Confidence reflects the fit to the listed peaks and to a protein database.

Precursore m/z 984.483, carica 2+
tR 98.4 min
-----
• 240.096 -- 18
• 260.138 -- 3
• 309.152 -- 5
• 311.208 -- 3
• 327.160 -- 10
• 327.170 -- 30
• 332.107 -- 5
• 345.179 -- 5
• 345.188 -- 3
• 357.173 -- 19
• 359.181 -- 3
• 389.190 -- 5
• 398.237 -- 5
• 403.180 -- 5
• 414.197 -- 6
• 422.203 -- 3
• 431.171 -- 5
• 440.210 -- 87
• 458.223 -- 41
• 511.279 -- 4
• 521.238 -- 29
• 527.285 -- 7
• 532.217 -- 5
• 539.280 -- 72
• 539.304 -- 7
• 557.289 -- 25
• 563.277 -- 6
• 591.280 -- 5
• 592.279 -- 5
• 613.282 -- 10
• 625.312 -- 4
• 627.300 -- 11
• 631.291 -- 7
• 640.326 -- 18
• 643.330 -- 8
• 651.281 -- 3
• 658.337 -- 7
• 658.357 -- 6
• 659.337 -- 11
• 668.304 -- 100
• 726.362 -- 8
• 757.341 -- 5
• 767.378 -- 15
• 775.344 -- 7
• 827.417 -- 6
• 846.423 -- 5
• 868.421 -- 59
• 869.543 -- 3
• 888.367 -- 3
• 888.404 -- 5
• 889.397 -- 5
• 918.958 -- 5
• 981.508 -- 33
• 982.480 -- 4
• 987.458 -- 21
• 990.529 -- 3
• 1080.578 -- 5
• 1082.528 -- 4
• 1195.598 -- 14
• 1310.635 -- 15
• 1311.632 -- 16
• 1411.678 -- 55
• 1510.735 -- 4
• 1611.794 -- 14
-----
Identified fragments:
ion	m/z
y4	521.24
y5	668.30
y6	767.38
y7	868.42
y8	981.51
y9	1080.58
y10	1195.60
y11	1310.64
y12	1411.68
y13	1510.74
y14	1611.79
b4	357.17
b5	458.22
b6	557.29
b7	658.34
b9	888.40
b10	987.46
y3-H2O	389.19
y5-NH3	651.28
y17-H2O(2+)	918.96
b3-H2O	240.10
b5-H2O	440.21
b6-H2O	539.28
b7-H2O	640.33
b11-H2O	1082.53
TDD internal	332.11
SGVT internal	345.18
y11 isotope	1311.63
Putative peptide: [+42.0106]-ASGVTVTDDVITVFNEMK [99%]
Modifications: acetylation on the N-terminus
Formula: C85H138N20O31S
Intensity explained: 76%
Bond coverage: 11 of 17
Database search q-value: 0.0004
Measured neutral mass: 1966.951 Da

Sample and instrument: enzyme=trypsin. Instrument = timsTOF Pro.